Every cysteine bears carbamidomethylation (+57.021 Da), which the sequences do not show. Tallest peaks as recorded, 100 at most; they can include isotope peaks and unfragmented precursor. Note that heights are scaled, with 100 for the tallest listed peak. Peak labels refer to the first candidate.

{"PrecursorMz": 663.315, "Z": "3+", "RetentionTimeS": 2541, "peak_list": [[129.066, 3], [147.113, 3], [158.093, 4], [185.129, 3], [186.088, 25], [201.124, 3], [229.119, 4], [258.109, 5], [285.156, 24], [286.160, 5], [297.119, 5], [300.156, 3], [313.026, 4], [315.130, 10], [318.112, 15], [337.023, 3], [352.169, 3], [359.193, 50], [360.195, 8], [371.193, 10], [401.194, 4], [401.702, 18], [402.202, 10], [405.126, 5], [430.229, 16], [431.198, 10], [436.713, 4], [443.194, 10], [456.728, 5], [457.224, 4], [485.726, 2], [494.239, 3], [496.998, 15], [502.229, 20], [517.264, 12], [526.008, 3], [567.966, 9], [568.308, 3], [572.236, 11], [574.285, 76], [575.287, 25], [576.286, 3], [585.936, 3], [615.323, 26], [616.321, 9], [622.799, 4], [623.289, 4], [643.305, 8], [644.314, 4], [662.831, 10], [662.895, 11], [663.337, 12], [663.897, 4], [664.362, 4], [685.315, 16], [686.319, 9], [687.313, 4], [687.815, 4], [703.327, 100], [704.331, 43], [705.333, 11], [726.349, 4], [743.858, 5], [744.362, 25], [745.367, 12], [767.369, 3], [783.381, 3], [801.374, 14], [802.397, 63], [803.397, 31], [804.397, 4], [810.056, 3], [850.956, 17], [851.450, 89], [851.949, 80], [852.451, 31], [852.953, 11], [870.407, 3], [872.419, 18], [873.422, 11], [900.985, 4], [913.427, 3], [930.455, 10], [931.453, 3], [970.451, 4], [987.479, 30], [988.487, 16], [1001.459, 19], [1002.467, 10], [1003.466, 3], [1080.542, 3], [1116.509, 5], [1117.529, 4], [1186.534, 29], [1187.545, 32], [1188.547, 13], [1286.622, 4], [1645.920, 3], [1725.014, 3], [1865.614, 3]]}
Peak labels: internal-GA at 129.066 | y(1) at 147.113 | internal-GQ-CO at 158.093 | internal-LA at 185.129 | internal-GQ at 186.088 | internal-VE-CO at 201.124 | internal-VE at 229.119 | internal-EGA at 258.109 | internal-GQV at 285.156 | internal-GQV isotope at 286.160 | internal-EGQ-H2O at 297.119 | internal-GEL at 300.156 | internal-EGQ at 315.130 | b(3) at 318.112 | y(7) 2+ at 352.169 | y(3) at 359.193 | y(3) isotope at 360.195 | internal-GELA at 371.193 | y(8) 2+ at 401.702 | y(8) 2+ isotope at 402.202 | y(4) at 430.229 | b(4) at 431.198 | y(9)-H2O 2+ at 456.728 | y(10)-NH3 2+ at 485.726 | y(10) 2+ at 494.239 | b(5) at 502.229 | y(5) at 517.264 | y(6) at 574.285 | y(6) isotope at 575.287 | y(6) 2nd isotope at 576.286 | b(6) at 615.323 | b(6) isotope at 616.321 | y(13) 2+ at 622.799 | y(7)-H2O at 685.315 | y(7)-H2O isotope at 686.319 | y(14) 2+ at 687.313 | y(14) 2+ isotope at 687.815 | y(7) at 703.327 | y(7) isotope at 704.331 | y(7) 2nd isotope at 705.333 | b(7)-H2O at 726.349 | y(15) 2+ at 743.858 | b(7) at 744.362 | b(7) isotope at 745.367 | b(8)-H2O at 783.381 | b(8) at 801.374 | y(8) at 802.397 | y(8) isotope at 803.397 | y(8) 2nd isotope at 804.397 | b(9) at 872.419 | b(9) isotope at 873.422 | y(9)-NH3 at 913.427 | y(9) at 930.455 | y(9) isotope at 931.453 | y(10)-NH3 at 970.451 | y(10) at 987.479 | y(10) isotope at 988.487 | b(10) at 1001.459 | b(10) isotope at 1002.467 | b(10) 2nd isotope at 1003.466 | y(11) at 1116.509 | b(12) at 1186.534 | y(12) at 1187.545 | y(12) isotope at 1188.547
Peptide matches:
1. MGELALEGAEGQVEGSAPDK [99%]
Elemental formula: C82H134N22O33S | Intensity explained: 71% | From protein: cAMP-dependent protein kinase inhibitor gamma (PKIG, Q9Y2B9) | Location: 42-61 | Organism: Homo sapiens | Neutral mass: 1986.923 Da

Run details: Sample: Homo sapiens. Fragment ions were generated by HCD.